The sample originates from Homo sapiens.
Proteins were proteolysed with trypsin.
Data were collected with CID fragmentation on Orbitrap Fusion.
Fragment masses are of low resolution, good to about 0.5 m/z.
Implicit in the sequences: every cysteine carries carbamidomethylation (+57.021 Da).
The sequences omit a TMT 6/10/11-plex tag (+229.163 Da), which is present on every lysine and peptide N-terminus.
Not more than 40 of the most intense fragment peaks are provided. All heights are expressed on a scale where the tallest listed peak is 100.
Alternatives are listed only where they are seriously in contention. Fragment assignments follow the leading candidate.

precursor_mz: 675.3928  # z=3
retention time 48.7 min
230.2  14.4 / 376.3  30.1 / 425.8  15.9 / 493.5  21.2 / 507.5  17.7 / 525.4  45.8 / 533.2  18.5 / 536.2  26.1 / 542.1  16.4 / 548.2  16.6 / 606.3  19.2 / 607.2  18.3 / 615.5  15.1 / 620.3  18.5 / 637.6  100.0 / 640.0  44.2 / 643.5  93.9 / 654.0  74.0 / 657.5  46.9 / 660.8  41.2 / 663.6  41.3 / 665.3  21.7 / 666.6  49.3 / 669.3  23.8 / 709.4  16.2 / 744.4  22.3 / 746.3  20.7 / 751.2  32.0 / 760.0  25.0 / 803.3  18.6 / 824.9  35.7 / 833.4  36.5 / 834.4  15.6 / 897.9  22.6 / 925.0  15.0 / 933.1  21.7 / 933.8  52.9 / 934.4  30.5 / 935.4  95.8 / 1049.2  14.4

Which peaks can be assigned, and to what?
376.3: y1 +K | 637.6: y8²⁺ | 709.4: y10²⁺ +GS | 760.0: y11²⁺ +T | 833.4: y12²⁺ +F | 824.9: b12²⁺ | 751.2: b5 or y11-H2O²⁺

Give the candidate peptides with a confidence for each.
EFTGSPPSSATKK - 99%

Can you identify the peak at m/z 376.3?
That's y1 at m/z 376.3, in other words the last residue (K), charge 1+.